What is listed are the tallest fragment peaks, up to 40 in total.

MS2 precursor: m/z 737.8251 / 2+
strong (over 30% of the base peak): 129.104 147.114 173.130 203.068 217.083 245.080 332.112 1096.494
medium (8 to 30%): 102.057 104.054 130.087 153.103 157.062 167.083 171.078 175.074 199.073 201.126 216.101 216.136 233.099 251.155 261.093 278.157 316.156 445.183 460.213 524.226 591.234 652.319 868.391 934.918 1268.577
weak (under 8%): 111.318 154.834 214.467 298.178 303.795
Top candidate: no reliable match
Precursor neutral mass: 1473.636 Da

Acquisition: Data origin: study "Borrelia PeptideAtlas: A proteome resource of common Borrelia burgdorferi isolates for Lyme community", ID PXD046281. Organism: Borreliella burgdorferi. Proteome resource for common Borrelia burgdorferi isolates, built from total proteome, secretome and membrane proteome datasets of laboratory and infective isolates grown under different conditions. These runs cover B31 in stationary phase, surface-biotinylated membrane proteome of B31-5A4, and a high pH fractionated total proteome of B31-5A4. Recorded for this sample: strain: B31; time: stationary phase; method: Q Exactive.